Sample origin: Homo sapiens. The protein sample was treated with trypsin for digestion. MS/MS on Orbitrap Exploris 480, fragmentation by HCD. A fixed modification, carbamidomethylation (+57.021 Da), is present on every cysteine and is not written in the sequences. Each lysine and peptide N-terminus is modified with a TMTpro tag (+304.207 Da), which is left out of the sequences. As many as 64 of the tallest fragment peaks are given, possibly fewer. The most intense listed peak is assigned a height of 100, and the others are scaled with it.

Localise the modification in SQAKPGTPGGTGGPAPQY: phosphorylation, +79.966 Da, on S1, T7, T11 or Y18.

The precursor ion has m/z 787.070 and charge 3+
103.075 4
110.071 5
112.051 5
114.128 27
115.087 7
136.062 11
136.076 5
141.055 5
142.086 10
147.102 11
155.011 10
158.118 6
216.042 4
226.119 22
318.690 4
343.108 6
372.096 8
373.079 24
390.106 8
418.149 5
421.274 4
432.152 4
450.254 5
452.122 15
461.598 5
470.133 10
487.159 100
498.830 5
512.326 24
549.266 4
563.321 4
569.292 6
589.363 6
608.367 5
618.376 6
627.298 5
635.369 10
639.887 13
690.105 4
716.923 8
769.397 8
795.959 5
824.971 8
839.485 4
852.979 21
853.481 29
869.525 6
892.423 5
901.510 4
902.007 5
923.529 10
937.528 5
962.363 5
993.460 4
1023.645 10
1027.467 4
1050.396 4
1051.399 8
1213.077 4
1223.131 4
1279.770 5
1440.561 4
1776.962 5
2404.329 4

Supporting ion data: y2+ at 390.106, y3+ at 487.159 and b13++ at 852.979. Fit: Y18, not T11. The fragment evidence, y3+ at 487.159, b7++ at 639.887 and b13++ at 852.979, agrees with Y18 but not with T7. ion(s): y3+ at 487.159, b4++ at 512.326 and b13++ at 852.979 | fits: Y18 | does not fit: S1. It sits on Y18: SQAKPGTPGGTGGPAPQY(+79.97).

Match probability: 0.99
Ion assignments: 136.08 [immonium Y]; 216.04 [immonium Y(ph)]; 226.12 [GPA internal]; 372.10 [y2-H2O+]; 373.08 [y2-NH3+]; 390.11 [y2+]; 470.13 [y3-NH3+]; 487.16 [y3+]; 512.33 [b4++]; 589.36 [b6++]; 639.89 [b7++]; 716.92 [b9++]; 795.96 [b11++]; 852.98 [b13++]; 853.48 [b13++ 13C]; 901.51 [b14++]; 902.01 [b14++ 13C]; 1023.65 [b4+]